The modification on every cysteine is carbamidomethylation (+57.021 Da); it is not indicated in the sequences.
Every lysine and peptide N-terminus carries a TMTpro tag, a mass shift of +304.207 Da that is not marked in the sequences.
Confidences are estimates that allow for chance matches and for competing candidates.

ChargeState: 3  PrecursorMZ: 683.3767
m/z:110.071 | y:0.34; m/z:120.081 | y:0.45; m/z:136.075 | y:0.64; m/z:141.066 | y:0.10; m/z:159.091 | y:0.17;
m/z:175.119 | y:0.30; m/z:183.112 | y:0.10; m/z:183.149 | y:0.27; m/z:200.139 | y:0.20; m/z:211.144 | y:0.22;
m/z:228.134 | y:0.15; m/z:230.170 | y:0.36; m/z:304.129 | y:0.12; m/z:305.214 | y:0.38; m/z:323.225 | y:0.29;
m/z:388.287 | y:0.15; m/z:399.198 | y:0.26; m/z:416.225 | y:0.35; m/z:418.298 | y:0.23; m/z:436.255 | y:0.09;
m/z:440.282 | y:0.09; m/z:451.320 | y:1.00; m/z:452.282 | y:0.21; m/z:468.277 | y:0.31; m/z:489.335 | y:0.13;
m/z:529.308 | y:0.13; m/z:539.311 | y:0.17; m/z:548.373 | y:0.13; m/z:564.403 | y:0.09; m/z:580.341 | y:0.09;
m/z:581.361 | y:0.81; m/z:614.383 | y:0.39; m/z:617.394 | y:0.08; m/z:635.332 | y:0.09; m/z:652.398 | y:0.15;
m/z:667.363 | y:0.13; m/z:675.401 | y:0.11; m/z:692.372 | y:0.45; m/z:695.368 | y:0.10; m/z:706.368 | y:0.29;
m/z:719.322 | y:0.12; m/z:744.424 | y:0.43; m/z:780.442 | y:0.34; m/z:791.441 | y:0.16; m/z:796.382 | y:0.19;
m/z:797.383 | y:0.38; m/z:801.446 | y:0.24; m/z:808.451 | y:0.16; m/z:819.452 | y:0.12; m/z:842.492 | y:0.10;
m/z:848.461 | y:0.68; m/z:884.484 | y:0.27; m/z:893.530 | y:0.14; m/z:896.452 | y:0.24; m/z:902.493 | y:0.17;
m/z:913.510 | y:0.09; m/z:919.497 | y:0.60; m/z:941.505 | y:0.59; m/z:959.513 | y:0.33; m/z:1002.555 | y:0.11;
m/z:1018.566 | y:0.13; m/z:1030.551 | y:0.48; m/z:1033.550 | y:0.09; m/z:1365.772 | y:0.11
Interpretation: YLYGTGAVAGVYLPGSR (0.99)
PTMs: only the fixed ones; Chemical formula: C89[13C]7H147N21[15N]2O26; Calculated mass: 2047.1063 Da; Precursor error: +1.0 ppm; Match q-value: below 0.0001; Protein match: Plectin (Plec, Q9QXS1); Measured neutral mass: 2047.108 Da
Fragment annotation:
mz,ion
136.075,immonium Y
175.119,y1
183.149,internal LP-CO
211.144,internal LP
228.134,internal GAV
305.214,intact tag
399.198,y4-NH3
416.225,y4
440.282,a1
468.277,b1
529.308,y5
581.361,b2
692.372,y6
744.424,b3
791.441,y7
801.446,b4
848.461,y8
884.484,b5-H2O
902.493,b5
919.497,y9
941.505,b6-H2O
959.513,b6
1002.555,a7
1018.566,y10
1030.551,b7

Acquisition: The sample originates from Mus musculus. Sample details: material: chondrocytes; extract: total protein (unenriched); fraction: 05. Digestion protease: trypsin. Instrument | Orbitrap Fusion Lumos.